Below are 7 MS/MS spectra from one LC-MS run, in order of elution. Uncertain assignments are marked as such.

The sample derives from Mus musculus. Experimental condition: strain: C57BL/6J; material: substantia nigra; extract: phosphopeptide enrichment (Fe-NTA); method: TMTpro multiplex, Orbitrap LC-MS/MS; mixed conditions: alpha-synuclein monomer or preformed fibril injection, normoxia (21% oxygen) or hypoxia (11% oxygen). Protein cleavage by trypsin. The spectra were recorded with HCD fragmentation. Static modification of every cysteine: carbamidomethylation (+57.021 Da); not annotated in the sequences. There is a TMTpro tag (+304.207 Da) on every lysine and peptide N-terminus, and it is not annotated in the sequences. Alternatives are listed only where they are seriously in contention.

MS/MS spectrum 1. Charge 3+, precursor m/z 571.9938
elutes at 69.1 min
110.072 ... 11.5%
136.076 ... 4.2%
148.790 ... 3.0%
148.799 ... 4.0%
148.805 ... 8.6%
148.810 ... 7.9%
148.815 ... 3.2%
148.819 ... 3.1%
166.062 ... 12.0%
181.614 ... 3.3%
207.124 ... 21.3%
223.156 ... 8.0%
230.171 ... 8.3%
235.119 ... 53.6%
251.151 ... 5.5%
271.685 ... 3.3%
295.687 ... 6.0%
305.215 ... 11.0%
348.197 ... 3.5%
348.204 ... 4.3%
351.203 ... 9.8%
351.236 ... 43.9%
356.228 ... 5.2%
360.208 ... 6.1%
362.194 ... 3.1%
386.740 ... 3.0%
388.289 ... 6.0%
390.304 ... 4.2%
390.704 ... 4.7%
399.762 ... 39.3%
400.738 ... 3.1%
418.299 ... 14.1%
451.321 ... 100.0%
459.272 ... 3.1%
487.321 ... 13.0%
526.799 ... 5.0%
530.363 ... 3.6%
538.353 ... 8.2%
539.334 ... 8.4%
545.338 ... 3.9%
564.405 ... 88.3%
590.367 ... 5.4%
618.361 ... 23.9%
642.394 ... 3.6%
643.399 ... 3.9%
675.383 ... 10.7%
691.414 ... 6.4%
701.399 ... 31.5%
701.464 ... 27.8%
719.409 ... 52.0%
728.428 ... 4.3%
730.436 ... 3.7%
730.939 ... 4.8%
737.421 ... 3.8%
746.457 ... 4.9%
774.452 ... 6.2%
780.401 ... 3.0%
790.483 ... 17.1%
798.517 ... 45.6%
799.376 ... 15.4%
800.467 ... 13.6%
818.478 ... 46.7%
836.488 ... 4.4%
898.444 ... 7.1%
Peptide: LS[Phospho]MTVPHIK (99%)
Ion assignments:
110.072 ... 11.5% [imm. H]
136.076 ... 4.2% [n/a]
148.790 ... 3.0% [n/a]
148.799 ... 4.0% [n/a]
148.805 ... 8.6% [n/a]
148.810 ... 7.9% [n/a]
148.815 ... 3.2% [n/a]
148.819 ... 3.1% [n/a]
166.062 ... 12.0% [n/a]
181.614 ... 3.3% [n/a]
207.124 ... 21.3% [int PH-CO]
223.156 ... 8.0% [int HI-CO]
230.171 ... 8.3% [n/a]
235.119 ... 53.6% [int PH]
251.151 ... 5.5% [int HI]
271.685 ... 3.3% [n/a]
295.687 ... 6.0% [n/a]
305.215 ... 11.0% [intact tag]
348.197 ... 3.5% [n/a]
348.204 ... 4.3% [int PHI]
351.203 ... 9.8% [n/a]
351.236 ... 43.9% [y3(2+)]
356.228 ... 5.2% [n/a]
360.208 ... 6.1% [n/a]
362.194 ... 3.1% [n/a]
386.740 ... 3.0% [n/a]
388.289 ... 6.0% [n/a]
390.304 ... 4.2% [a1]
390.704 ... 4.7% [n/a]
399.762 ... 39.3% [y4(2+)]
400.738 ... 3.1% [n/a]
418.299 ... 14.1% [b1]
451.321 ... 100.0% [y1]
459.272 ... 3.1% [n/a]
487.321 ... 13.0% [b2-H3PO4]
526.799 ... 5.0% [b7-H3PO4(2+)]
530.363 ... 3.6% [n/a]
538.353 ... 8.2% [n/a]
539.334 ... 8.4% [precursor-H3PO4(3+)]
545.338 ... 3.9% [n/a]
564.405 ... 88.3% [y2]
590.367 ... 5.4% [n/a]
618.361 ... 23.9% [b3-H3PO4]
642.394 ... 3.6% [n/a]
643.399 ... 3.9% [n/a]
675.383 ... 10.7% [n/a]
691.414 ... 6.4% [n/a]
701.399 ... 31.5% [n/a]
701.464 ... 27.8% [y3]
719.409 ... 52.0% [b4-H3PO4]
728.428 ... 4.3% [n/a]
730.436 ... 3.7% [n/a]
730.939 ... 4.8% [n/a]
737.421 ... 3.8% [n/a]
746.457 ... 4.9% [n/a]
774.452 ... 6.2% [n/a]
780.401 ... 3.0% [n/a]
790.483 ... 17.1% [n/a]
798.517 ... 45.6% [y4]
799.376 ... 15.4% [b4-H2O]
800.467 ... 13.6% [n/a]
818.478 ... 46.7% [b5-H3PO4]
836.488 ... 4.4% [n/a]
898.444 ... 7.1% [b5-H2O]

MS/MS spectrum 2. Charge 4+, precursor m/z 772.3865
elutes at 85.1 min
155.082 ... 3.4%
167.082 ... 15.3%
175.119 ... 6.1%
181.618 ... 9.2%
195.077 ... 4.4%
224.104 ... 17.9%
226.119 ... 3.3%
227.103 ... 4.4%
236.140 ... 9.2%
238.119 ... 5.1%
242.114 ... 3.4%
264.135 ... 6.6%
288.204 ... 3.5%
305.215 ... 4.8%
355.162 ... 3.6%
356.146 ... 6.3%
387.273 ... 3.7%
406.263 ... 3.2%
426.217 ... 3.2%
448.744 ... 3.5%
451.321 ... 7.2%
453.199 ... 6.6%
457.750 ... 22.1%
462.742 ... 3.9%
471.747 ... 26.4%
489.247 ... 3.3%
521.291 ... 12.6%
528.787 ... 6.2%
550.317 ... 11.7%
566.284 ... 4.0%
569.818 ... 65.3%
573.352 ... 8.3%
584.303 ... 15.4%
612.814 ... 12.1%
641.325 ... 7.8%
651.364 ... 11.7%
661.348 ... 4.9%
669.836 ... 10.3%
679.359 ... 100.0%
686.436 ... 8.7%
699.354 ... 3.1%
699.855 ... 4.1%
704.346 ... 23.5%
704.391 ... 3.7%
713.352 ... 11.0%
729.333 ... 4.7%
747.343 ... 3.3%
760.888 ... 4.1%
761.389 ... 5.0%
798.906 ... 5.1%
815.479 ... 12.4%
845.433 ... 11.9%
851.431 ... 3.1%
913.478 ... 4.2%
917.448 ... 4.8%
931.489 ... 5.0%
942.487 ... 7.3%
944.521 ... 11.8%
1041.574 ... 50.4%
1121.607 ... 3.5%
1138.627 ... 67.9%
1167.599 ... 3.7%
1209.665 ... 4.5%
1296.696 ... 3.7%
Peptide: TGSEPS[Phospho]PPQGGGSLGPSAPPEEIWVLR (99%)
Ion assignments:
155.082 ... 3.4% [int GP]
167.082 ... 15.3% [n/a]
175.119 ... 6.1% [y1]
181.618 ... 9.2% [n/a]
195.077 ... 4.4% [n/a]
224.104 ... 17.9% [int GPS-H2O]
226.119 ... 3.3% [int PQ]
227.103 ... 4.4% [int EP]
236.140 ... 9.2% [n/a]
238.119 ... 5.1% [n/a]
242.114 ... 3.4% [int GPS]
264.135 ... 6.6% [n/a]
288.204 ... 3.5% [y2]
305.215 ... 4.8% [intact tag]
355.162 ... 3.6% [n/a]
356.146 ... 6.3% [int PEE]
387.273 ... 3.7% [y3]
406.263 ... 3.2% [b1]
426.217 ... 3.2% [n/a]
448.744 ... 3.5% [n/a]
451.321 ... 7.2% [n/a]
453.199 ... 6.6% [int PPEE]
457.750 ... 22.1% [n/a]
462.742 ... 3.9% [n/a]
471.747 ... 26.4% [n/a]
489.247 ... 3.3% [n/a]
521.291 ... 12.6% [y8(2+)]
528.787 ... 6.2% [n/a]
550.317 ... 11.7% [b3]
566.284 ... 4.0% [int PPEEI]
569.818 ... 65.3% [y9(2+)]
573.352 ... 8.3% [y4]
584.303 ... 15.4% [n/a]
612.814 ... 12.1% [n/a]
641.325 ... 7.8% [n/a]
651.364 ... 11.7% [a4]
661.348 ... 4.9% [b4-H2O]
669.836 ... 10.3% [n/a]
679.359 ... 100.0% [b4]
686.436 ... 8.7% [y5]
699.354 ... 3.1% [n/a]
699.855 ... 4.1% [n/a]
704.346 ... 23.5% [n/a]
704.391 ... 3.7% [n/a]
713.352 ... 11.0% [n/a]
729.333 ... 4.7% [n/a]
747.343 ... 3.3% [n/a]
760.888 ... 4.1% [n/a]
761.389 ... 5.0% [n/a]
798.906 ... 5.1% [n/a]
815.479 ... 12.4% [y6]
845.433 ... 11.9% [b6-H3PO4]
851.431 ... 3.1% [n/a]
913.478 ... 4.2% [n/a]
917.448 ... 4.8% [n/a]
931.489 ... 5.0% [n/a]
942.487 ... 7.3% [b7-H3PO4]
944.521 ... 11.8% [y7]
1041.574 ... 50.4% [y8]
1121.607 ... 3.5% [y9-NH3]
1138.627 ... 67.9% [y9]
1167.599 ... 3.7% [b9-H3PO4]
1209.665 ... 4.5% [y10]
1296.696 ... 3.7% [y11]

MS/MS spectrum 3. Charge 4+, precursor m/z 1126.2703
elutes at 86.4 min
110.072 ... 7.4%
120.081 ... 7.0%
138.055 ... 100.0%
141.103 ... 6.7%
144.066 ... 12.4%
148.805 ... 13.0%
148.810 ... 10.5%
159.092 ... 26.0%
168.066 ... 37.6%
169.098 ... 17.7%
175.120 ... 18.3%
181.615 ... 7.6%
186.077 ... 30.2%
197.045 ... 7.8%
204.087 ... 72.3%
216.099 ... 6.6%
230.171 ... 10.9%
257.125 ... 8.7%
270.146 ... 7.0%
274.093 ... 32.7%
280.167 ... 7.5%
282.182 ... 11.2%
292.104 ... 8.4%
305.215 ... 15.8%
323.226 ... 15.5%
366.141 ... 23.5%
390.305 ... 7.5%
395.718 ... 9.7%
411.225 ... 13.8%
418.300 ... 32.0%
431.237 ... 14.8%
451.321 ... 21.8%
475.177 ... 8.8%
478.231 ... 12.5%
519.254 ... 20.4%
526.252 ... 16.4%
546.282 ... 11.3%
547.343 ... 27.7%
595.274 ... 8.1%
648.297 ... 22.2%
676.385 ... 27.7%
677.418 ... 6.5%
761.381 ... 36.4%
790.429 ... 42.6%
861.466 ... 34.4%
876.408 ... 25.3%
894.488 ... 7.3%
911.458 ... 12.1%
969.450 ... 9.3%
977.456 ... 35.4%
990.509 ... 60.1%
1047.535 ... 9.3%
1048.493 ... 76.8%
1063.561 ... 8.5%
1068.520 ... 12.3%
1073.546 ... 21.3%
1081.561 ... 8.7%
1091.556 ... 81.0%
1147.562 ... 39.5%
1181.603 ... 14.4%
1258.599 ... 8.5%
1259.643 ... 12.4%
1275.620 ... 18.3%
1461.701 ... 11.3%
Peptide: IEENAETPALEDSLSS[Phospho]PLESQQQCWQVATDIENTER (55%); or IEENAETPALEDS[Phospho]LSSPLESQQQCWQVATDIENTER (15%); or IEENAETPALEDSLS[Phospho]SPLESQQQCWQVATDIENTER (15%); or IEENAETPALEDSLSSPLES[Phospho]QQQCWQVATDIENTER (15%)
Ion assignments (top candidate):
110.072 ... 7.4% [n/a]
120.081 ... 7.0% [n/a]
138.055 ... 100.0% [n/a]
141.103 ... 6.7% [int PA-CO]
144.066 ... 12.4% [n/a]
148.805 ... 13.0% [n/a]
148.810 ... 10.5% [n/a]
159.092 ... 26.0% [imm. W]
168.066 ... 37.6% [n/a]
169.098 ... 17.7% [int PA]
175.120 ... 18.3% [y1]
181.615 ... 7.6% [n/a]
186.077 ... 30.2% [n/a]
197.045 ... 7.8% [n/a]
204.087 ... 72.3% [n/a]
216.099 ... 6.6% [int SQ]
230.171 ... 10.9% [n/a]
257.125 ... 8.7% [int QQ]
270.146 ... 7.0% [int TPA]
274.093 ... 32.7% [n/a]
280.167 ... 7.5% [n/a]
282.182 ... 11.2% [int PAL]
292.104 ... 8.4% [n/a]
305.215 ... 15.8% [intact tag]
323.226 ... 15.5% [n/a]
366.141 ... 23.5% [n/a]
390.305 ... 7.5% [a1]
395.718 ... 9.7% [n/a]
411.225 ... 13.8% [int PALE]
418.300 ... 32.0% [b1]
431.237 ... 14.8% [n/a]
451.321 ... 21.8% [n/a]
475.177 ... 8.8% [int QCW]
478.231 ... 12.5% [n/a]
519.254 ... 20.4% [y4]
526.252 ... 16.4% [int PALED]
546.282 ... 11.3% [n/a]
547.343 ... 27.7% [b2]
595.274 ... 8.1% [n/a]
648.297 ... 22.2% [y5]
676.385 ... 27.7% [b3]
677.418 ... 6.5% [n/a]
761.381 ... 36.4% [y6]
790.429 ... 42.6% [b4]
861.466 ... 34.4% [b5]
876.408 ... 25.3% [y7]
894.488 ... 7.3% [n/a]
911.458 ... 12.1% [n/a]
969.450 ... 9.3% [n/a]
977.456 ... 35.4% [y8]
990.509 ... 60.1% [b6]
1047.535 ... 9.3% [n/a]
1048.493 ... 76.8% [y9]
1063.561 ... 8.5% [a7]
1068.520 ... 12.3% [n/a]
1073.546 ... 21.3% [b7-H2O]
1081.561 ... 8.7% [n/a]
1091.556 ... 81.0% [b7]
1147.562 ... 39.5% [y10]
1181.603 ... 14.4% [n/a]
1258.599 ... 8.5% [y11-NH3]
1259.643 ... 12.4% [b9]
1275.620 ... 18.3% [y11]
1461.701 ... 11.3% [y12]

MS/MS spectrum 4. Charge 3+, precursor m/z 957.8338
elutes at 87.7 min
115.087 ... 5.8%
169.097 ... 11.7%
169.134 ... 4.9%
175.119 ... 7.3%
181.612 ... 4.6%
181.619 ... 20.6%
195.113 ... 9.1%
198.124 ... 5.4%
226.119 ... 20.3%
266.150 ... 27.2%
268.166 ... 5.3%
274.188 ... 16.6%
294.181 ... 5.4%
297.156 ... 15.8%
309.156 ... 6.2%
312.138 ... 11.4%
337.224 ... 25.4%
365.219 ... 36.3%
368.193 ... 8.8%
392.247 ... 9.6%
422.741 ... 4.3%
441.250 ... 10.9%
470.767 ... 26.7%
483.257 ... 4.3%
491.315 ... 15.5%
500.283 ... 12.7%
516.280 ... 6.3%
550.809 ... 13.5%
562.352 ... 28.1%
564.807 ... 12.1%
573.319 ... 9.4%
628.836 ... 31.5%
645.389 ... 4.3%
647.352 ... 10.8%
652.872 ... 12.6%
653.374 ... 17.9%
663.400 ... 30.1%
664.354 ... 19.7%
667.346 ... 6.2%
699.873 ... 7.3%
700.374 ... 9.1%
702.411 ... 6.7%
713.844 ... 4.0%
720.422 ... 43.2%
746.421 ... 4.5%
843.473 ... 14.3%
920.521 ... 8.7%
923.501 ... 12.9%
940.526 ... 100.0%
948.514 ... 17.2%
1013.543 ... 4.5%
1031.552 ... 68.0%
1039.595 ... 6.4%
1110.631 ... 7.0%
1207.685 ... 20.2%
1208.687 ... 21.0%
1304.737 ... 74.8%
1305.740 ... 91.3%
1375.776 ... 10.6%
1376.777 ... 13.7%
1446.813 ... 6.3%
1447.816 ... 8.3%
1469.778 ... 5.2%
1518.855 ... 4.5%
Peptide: SVATGPMT[Phospho]PQAAAPPAVPPVFPEVR (99%)
Ion assignments:
115.087 ... 5.8% [n/a]
169.097 ... 11.7% [int AP]
169.134 ... 4.9% [n/a]
175.119 ... 7.3% [y1]
181.612 ... 4.6% [n/a]
181.619 ... 20.6% [n/a]
195.113 ... 9.1% [int PP]
198.124 ... 5.4% [int PQ-CO]
226.119 ... 20.3% [int PQ]
266.150 ... 27.2% [int APP]
268.166 ... 5.3% [int PAV]
274.188 ... 16.6% [y2]
294.181 ... 5.4% [int VPP]
297.156 ... 15.8% [int PQA]
309.156 ... 6.2% [n/a]
312.138 ... 11.4% [n/a]
337.224 ... 25.4% [n/a]
365.219 ... 36.3% [int PPAV]
368.193 ... 8.8% [int PQAA]
392.247 ... 9.6% [b1]
422.741 ... 4.3% [n/a]
441.250 ... 10.9% [int PPVF]
470.767 ... 26.7% [y8(2+)]
483.257 ... 4.3% [y4-NH3]
491.315 ... 15.5% [b2]
500.283 ... 12.7% [y4]
516.280 ... 6.3% [n/a]
550.809 ... 13.5% [n/a]
562.352 ... 28.1% [b3]
564.807 ... 12.1% [n/a]
573.319 ... 9.4% [n/a]
628.836 ... 31.5% [n/a]
645.389 ... 4.3% [b4-H2O]
647.352 ... 10.8% [y5]
652.872 ... 12.6% [y12(2+)]
653.374 ... 17.9% [y12(2+) 13C]
663.400 ... 30.1% [b4]
664.354 ... 19.7% [n/a]
667.346 ... 6.2% [int PPVFPE]
699.873 ... 7.3% [n/a]
700.374 ... 9.1% [n/a]
702.411 ... 6.7% [b5-H2O]
713.844 ... 4.0% [n/a]
720.422 ... 43.2% [b5]
746.421 ... 4.5% [y6]
843.473 ... 14.3% [y7]
920.521 ... 8.7% [a7]
923.501 ... 12.9% [y8-NH3]
940.526 ... 100.0% [y8]
948.514 ... 17.2% [b7]
1013.543 ... 4.5% [n/a]
1031.552 ... 68.0% [b8-H3PO4]
1039.595 ... 6.4% [y9]
1110.631 ... 7.0% [y10]
1207.685 ... 20.2% [y11]
1208.687 ... 21.0% [y11 13C]
1304.737 ... 74.8% [y12]
1305.740 ... 91.3% [y12 13C]
1375.776 ... 10.6% [y13]
1376.777 ... 13.7% [y13 13C]
1446.813 ... 6.3% [y14]
1447.816 ... 8.3% [y14 13C]
1469.778 ... 5.2% [b13-H3PO4]
1518.855 ... 4.5% [n/a]

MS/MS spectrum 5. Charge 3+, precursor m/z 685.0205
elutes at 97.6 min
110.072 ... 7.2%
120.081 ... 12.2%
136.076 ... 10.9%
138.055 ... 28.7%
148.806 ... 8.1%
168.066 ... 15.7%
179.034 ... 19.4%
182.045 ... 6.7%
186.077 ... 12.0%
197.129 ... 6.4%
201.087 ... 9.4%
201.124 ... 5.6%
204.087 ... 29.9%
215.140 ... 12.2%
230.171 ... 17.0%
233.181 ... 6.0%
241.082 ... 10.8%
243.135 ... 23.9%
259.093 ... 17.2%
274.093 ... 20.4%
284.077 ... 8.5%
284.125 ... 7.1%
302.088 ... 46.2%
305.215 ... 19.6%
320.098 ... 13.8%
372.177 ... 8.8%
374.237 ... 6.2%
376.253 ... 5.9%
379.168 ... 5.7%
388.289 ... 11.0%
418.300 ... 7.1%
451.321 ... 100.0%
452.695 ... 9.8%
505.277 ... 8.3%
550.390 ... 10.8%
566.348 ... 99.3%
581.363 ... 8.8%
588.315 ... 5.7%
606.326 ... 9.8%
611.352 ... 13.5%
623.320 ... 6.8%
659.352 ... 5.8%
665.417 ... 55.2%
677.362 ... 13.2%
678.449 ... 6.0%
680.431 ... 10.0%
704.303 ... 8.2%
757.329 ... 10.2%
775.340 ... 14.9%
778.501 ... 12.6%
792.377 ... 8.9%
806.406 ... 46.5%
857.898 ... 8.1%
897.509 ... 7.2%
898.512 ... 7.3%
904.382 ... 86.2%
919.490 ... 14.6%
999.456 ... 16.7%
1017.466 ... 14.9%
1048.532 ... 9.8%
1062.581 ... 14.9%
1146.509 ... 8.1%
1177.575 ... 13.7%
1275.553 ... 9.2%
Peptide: S[Phospho]MTAELEELVDK (95%)
Ion assignments:
110.072 ... 7.2% [n/a]
120.081 ... 12.2% [n/a]
136.076 ... 10.9% [n/a]
138.055 ... 28.7% [n/a]
148.806 ... 8.1% [n/a]
168.066 ... 15.7% [n/a]
179.034 ... 19.4% [n/a]
182.045 ... 6.7% [n/a]
186.077 ... 12.0% [n/a]
197.129 ... 6.4% [n/a]
201.087 ... 9.4% [int AE]
201.124 ... 5.6% [n/a]
204.087 ... 29.9% [n/a]
215.140 ... 12.2% [int EL-CO]
230.171 ... 17.0% [n/a]
233.181 ... 6.0% [n/a]
241.082 ... 10.8% [int EE-H2O]
243.135 ... 23.9% [int EL]
259.093 ... 17.2% [int EE]
274.093 ... 20.4% [n/a]
284.077 ... 8.5% [n/a]
284.125 ... 7.1% [n/a]
302.088 ... 46.2% [n/a]
305.215 ... 19.6% [intact tag]
320.098 ... 13.8% [n/a]
372.177 ... 8.8% [int ELE]
374.237 ... 6.2% [n/a]
376.253 ... 5.9% [n/a]
379.168 ... 5.7% [n/a]
388.289 ... 11.0% [n/a]
418.300 ... 7.1% [n/a]
451.321 ... 100.0% [y1]
452.695 ... 9.8% [n/a]
505.277 ... 8.3% [b2-H3PO4]
550.390 ... 10.8% [n/a]
566.348 ... 99.3% [y2]
581.363 ... 8.8% [n/a]
588.315 ... 5.7% [n/a]
606.326 ... 9.8% [b3-H3PO4]
611.352 ... 13.5% [n/a]
623.320 ... 6.8% [n/a]
659.352 ... 5.8% [n/a]
665.417 ... 55.2% [y3]
677.362 ... 13.2% [b4-H3PO4]
678.449 ... 6.0% [n/a]
680.431 ... 10.0% [n/a]
704.303 ... 8.2% [b3]
757.329 ... 10.2% [b4-H2O]
775.340 ... 14.9% [b4]
778.501 ... 12.6% [y4]
792.377 ... 8.9% [n/a]
806.406 ... 46.5% [b5-H3PO4]
857.898 ... 8.1% [n/a]
897.509 ... 7.2% [n/a]
898.512 ... 7.3% [n/a]
904.382 ... 86.2% [b5]
919.490 ... 14.6% [b6-H3PO4]
999.456 ... 16.7% [b6-H2O]
1017.466 ... 14.9% [b6]
1048.532 ... 9.8% [b7-H3PO4]
1062.581 ... 14.9% [n/a]
1146.509 ... 8.1% [b7]
1177.575 ... 13.7% [b8-H3PO4]
1275.553 ... 9.2% [b8]

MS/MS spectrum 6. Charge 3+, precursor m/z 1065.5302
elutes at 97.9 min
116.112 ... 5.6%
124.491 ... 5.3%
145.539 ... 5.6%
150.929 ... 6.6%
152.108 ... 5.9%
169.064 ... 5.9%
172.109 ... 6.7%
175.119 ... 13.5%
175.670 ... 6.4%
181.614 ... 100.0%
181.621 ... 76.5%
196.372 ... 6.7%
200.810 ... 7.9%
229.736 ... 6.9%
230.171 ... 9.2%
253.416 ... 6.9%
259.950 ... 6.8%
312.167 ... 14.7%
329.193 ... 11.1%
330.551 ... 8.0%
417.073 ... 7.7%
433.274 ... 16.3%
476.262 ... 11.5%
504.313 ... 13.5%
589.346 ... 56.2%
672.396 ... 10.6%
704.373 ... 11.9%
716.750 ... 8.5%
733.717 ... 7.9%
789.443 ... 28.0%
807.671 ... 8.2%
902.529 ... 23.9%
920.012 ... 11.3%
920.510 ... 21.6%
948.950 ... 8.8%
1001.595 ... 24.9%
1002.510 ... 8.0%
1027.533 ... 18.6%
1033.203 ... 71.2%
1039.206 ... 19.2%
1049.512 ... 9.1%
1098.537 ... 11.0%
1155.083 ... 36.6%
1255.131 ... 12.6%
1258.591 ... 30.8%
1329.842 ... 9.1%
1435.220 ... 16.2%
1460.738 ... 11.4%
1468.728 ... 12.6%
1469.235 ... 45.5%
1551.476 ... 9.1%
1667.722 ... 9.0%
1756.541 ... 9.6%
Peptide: GAALGDLVPSRPPSFS[Phospho]PCPAEDLFPGR (55%); or GAALGDLVPS[Phospho]RPPSFSPCPAEDLFPGR (25%); or GAALGDLVPSRPPS[Phospho]FSPCPAEDLFPGR (10%)
Ion assignments (top candidate):
116.112 ... 5.6% [n/a]
124.491 ... 5.3% [n/a]
145.539 ... 5.6% [n/a]
150.929 ... 6.6% [n/a]
152.108 ... 5.9% [n/a]
169.064 ... 5.9% [n/a]
172.109 ... 6.7% [n/a]
175.119 ... 13.5% [y1]
175.670 ... 6.4% [n/a]
181.614 ... 100.0% [n/a]
181.621 ... 76.5% [n/a]
196.372 ... 6.7% [n/a]
200.810 ... 7.9% [n/a]
229.736 ... 6.9% [n/a]
230.171 ... 9.2% [n/a]
253.416 ... 6.9% [n/a]
259.950 ... 6.8% [n/a]
312.167 ... 14.7% [y3-NH3]
329.193 ... 11.1% [y3]
330.551 ... 8.0% [n/a]
417.073 ... 7.7% [n/a]
433.274 ... 16.3% [b2]
476.262 ... 11.5% [y4]
504.313 ... 13.5% [b3]
589.346 ... 56.2% [y5]
672.396 ... 10.6% [n/a]
704.373 ... 11.9% [y6]
716.750 ... 8.5% [n/a]
733.717 ... 7.9% [n/a]
789.443 ... 28.0% [b6]
807.671 ... 8.2% [n/a]
902.529 ... 23.9% [b7]
920.012 ... 11.3% [b16-H3PO4(2+)]
920.510 ... 21.6% [b16-H3PO4(2+) 13C]
948.950 ... 8.8% [n/a]
1001.595 ... 24.9% [b8]
1002.510 ... 8.0% [n/a]
1027.533 ... 18.6% [n/a]
1033.203 ... 71.2% [n/a]
1039.206 ... 19.2% [n/a]
1049.512 ... 9.1% [n/a]
1098.537 ... 11.0% [n/a]
1155.083 ... 36.6% [n/a]
1255.131 ... 12.6% [n/a]
1258.591 ... 30.8% [y11]
1329.842 ... 9.1% [n/a]
1435.220 ... 16.2% [n/a]
1460.738 ... 11.4% [n/a]
1468.728 ... 12.6% [n/a]
1469.235 ... 45.5% [n/a]
1551.476 ... 9.1% [n/a]
1667.722 ... 9.0% [n/a]
1756.541 ... 9.6% [n/a]

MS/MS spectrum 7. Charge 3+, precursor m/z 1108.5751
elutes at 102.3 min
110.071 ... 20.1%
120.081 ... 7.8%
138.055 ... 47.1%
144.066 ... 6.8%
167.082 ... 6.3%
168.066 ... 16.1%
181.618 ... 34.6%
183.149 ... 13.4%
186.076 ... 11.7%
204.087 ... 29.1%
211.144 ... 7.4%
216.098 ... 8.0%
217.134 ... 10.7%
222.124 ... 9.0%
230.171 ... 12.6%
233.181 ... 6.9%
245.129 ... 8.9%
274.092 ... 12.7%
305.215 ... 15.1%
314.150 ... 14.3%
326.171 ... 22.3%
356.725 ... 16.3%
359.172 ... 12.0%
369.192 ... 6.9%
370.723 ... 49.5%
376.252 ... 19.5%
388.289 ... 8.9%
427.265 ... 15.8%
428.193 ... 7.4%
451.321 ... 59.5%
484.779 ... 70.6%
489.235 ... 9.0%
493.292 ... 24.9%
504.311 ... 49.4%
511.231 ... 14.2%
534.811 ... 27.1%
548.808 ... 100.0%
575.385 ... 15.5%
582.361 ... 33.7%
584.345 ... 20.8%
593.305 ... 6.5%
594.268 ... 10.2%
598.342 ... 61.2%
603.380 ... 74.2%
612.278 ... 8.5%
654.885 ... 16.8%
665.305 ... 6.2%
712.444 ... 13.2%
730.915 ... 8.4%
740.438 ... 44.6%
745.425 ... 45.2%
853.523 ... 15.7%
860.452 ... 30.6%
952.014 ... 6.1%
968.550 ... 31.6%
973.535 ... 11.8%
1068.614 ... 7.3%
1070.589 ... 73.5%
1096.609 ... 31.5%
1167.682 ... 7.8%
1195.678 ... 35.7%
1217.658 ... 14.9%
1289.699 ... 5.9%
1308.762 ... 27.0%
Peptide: AQVHLDQVITS[Phospho]PFNTAFPLDYMK (85%); or AQVHLDQVITSPFNT[Phospho]AFPLDYMK (5%); or AQVHLDQVIT[Phospho]SPFNTAFPLDYMK (5%)
Ion assignments (top candidate):
110.071 ... 20.1% [imm. H]
120.081 ... 7.8% [imm. F]
138.055 ... 47.1% [n/a]
144.066 ... 6.8% [n/a]
167.082 ... 6.3% [n/a]
168.066 ... 16.1% [n/a]
181.618 ... 34.6% [n/a]
183.149 ... 13.4% [int PL-CO]
186.076 ... 11.7% [n/a]
204.087 ... 29.1% [n/a]
211.144 ... 7.4% [int PL]
216.098 ... 8.0% [int NT]
217.134 ... 10.7% [int PF-CO]
222.124 ... 9.0% [n/a]
230.171 ... 12.6% [n/a]
233.181 ... 6.9% [n/a]
245.129 ... 8.9% [int PF]
274.092 ... 12.7% [n/a]
305.215 ... 15.1% [intact tag]
314.150 ... 14.3% [n/a]
326.171 ... 22.3% [int PLD]
356.725 ... 16.3% [n/a]
359.172 ... 12.0% [int PFN]
369.192 ... 6.9% [n/a]
370.723 ... 49.5% [b4(2+)]
376.252 ... 19.5% [b1]
388.289 ... 8.9% [n/a]
427.265 ... 15.8% [b5(2+)]
428.193 ... 7.4% [n/a]
451.321 ... 59.5% [y1]
484.779 ... 70.6% [b6(2+)]
489.235 ... 9.0% [int PLDY]
493.292 ... 24.9% [n/a]
504.311 ... 49.4% [b2]
511.231 ... 14.2% [n/a]
534.811 ... 27.1% [n/a]
548.808 ... 100.0% [b7(2+)]
575.385 ... 15.5% [a3]
582.361 ... 33.7% [y2]
584.345 ... 20.8% [n/a]
593.305 ... 6.5% [n/a]
594.268 ... 10.2% [n/a]
598.342 ... 61.2% [b8(2+)]
603.380 ... 74.2% [b3]
612.278 ... 8.5% [n/a]
654.885 ... 16.8% [b9(2+)]
665.305 ... 6.2% [n/a]
712.444 ... 13.2% [a4]
730.915 ... 8.4% [n/a]
740.438 ... 44.6% [b4]
745.425 ... 45.2% [y3]
853.523 ... 15.7% [b5]
860.452 ... 30.6% [y4]
952.014 ... 6.1% [n/a]
968.550 ... 31.6% [b6]
973.535 ... 11.8% [y5]
1068.614 ... 7.3% [a7]
1070.589 ... 73.5% [y6]
1096.609 ... 31.5% [b7]
1167.682 ... 7.8% [a8]
1195.678 ... 35.7% [b8]
1217.658 ... 14.9% [y7]
1289.699 ... 5.9% [n/a]
1308.762 ... 27.0% [b9]